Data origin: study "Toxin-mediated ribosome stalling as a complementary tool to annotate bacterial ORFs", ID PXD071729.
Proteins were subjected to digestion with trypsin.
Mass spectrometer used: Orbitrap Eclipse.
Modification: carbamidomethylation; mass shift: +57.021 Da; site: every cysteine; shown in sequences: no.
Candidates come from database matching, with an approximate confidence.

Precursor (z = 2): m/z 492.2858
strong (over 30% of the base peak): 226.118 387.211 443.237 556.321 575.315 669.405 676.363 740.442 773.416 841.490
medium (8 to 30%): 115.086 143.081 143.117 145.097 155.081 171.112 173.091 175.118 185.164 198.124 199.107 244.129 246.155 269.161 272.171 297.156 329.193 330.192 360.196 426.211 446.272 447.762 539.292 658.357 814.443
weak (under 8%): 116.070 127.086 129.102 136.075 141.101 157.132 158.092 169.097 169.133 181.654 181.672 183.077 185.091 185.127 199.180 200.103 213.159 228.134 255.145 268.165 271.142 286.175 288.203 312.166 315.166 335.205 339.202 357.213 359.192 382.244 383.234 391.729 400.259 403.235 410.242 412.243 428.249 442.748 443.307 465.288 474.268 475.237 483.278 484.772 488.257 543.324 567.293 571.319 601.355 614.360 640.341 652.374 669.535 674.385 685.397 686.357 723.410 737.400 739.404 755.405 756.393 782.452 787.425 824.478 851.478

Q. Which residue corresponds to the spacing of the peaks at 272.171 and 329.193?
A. gap=57.022; residue=glycine (G); residue mass=57.021

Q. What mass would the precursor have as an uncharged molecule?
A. 982.557 Da, where the mass equals 2 times (m/z − 1.00728).

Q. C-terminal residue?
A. R (arginine).

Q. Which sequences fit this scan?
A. AATALLNGPR
Certainty: 0.99

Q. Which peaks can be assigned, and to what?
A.
- a2, 115.086
- GP-CO internal, 127.086
- b2, 143.081
- AT-CO internal, 145.097
- GP internal, 155.081
- AL-CO internal, 157.132
- y1-NH3, 158.092
- AT internal, 173.091
- y1, 175.118
- AL internal, 185.127
- b3-H2O, 226.118
- LN internal, 228.134
- b3, 244.129
- y2-NH3, 255.145
- TAL-H2O internal, 268.165
- y2, 272.171
- TAL internal, 286.175
- b4-H2O, 297.156
- y3-NH3, 312.166
- b4, 315.166
- y3, 329.193
- y6++, 335.205
- ATAL internal, 357.213
- b5-H2O, 410.242
- y8-H2O++, 412.243
- y4-NH3, 426.211
- b5, 428.249
- y4, 443.237
- y9-H2O++, 447.762
- precursor-H2O++, 483.278
- y5-NH3, 539.292
- y5, 556.321
- y6-NH3, 652.374
- y6, 669.405
- y7-NH3, 723.410
- y7, 740.442
- y8, 841.490
Likely co-fragmented peptide: AMPAATGIPR, charge 2, m/z 492.77; its peaks: y5 543.324, y6 614.360, y7 685.397, y8 782.452